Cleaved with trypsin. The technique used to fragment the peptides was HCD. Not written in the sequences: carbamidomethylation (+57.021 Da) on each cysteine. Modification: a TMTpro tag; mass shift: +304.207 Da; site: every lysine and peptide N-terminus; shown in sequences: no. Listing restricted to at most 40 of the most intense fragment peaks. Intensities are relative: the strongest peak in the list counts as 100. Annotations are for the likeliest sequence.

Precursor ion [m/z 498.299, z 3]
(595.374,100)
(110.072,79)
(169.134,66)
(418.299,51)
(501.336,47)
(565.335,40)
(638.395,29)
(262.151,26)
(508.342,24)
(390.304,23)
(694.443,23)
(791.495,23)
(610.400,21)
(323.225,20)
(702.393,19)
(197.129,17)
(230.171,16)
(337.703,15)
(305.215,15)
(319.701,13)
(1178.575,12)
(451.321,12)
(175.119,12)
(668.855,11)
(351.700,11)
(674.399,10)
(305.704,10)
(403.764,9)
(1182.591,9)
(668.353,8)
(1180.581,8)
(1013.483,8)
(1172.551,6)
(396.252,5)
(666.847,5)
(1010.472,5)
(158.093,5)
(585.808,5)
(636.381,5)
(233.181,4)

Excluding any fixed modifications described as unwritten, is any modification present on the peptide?
Yes (oxidation on M2).

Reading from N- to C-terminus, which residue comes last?
Lysine, K.

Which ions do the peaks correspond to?
mz,ion
451.321,y1
508.342,y2
595.374,y3
694.443,y4
791.495,y5
396.252,y5^2
418.299,b1
565.335,b2
702.393,b3
351.700,b3^2
501.336,b2-CH4SO
638.395,b3-CH4SO
390.304,a1
674.399,a3
169.134,PV-CO internal
197.129,PV internal
110.072,immonium H
305.215,cleaved tag

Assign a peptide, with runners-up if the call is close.
IM[Oxidation]HPVSGK, probability 99%

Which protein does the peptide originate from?
ADP-ribose pyrophosphatase, mitochondrial (NUDT9, Q9BW91, Homo sapiens), residues 187 to 194.

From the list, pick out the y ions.
y1, y2, y3, y4 and y5.

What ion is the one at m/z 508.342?
m/z 508.342 = y2; the last 2 residues (GK), charge 1+.